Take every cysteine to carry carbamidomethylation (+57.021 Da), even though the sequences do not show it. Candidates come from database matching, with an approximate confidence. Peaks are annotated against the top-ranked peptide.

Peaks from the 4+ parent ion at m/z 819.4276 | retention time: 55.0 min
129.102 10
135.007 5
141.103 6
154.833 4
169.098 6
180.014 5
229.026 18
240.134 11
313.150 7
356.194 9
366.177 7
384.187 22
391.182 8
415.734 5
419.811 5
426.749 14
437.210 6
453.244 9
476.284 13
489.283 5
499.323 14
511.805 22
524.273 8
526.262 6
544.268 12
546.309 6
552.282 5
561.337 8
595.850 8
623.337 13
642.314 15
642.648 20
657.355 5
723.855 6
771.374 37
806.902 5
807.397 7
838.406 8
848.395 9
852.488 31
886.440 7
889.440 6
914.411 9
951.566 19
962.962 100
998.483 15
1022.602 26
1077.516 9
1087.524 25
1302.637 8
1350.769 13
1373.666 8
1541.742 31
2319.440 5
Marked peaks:
391.182	y3 +KDE
848.395	y7
1087.524	y10 +PAA
544.268	y10(2+)
1373.666	y14
1541.742	y16 +PA
771.374	y16(2+)
806.902	y17(2+) +A
962.962	y21(2+)
642.314	y21(3+)
998.483	y22(2+) +A
1077.516	y24(2+) +SA
499.323	b5
852.488	b10
426.749	b10(2+)
951.566	b11 +V
476.284	b11(2+)
1022.602	b12 +A
511.805	b12(2+)
561.337	b13(2+) +V
1350.769	b16 +SAA
595.850	b14-H2O(2+)
141.103	internal-PA-CO
169.098	internal-PA
240.134	internal-AAP
313.150	internal-APGS
384.187	internal-PGSAA
453.244	internal-PAGGAV
642.648	y21(3+) M+1
807.397	y17(2+) M+1
First choice: KLASVPAGGAVAVSAAPGSAAPAAGSAPAAAEEKKDE (90%)
Formula: C140H232N40O50
Calculated monoisotopic mass: 3273.6841 Da
Cleavages seen: 13 of 36
Precursor neutral mass: 3273.681 Da
Stretches of unproven order: K1-V5, P6-A10, S14-A15, P17-A20, P22-A23, A24-A27, P28-A30, A31-K34, K35-E37

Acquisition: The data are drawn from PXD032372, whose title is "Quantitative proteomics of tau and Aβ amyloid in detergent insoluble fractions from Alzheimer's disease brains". This one is from Homo sapiens. Recorded for this sample: material: frontal cortex; clinical group: Alzheimer's disease. Digest: Lys-N. Acquired on Orbitrap Eclipse with HCD.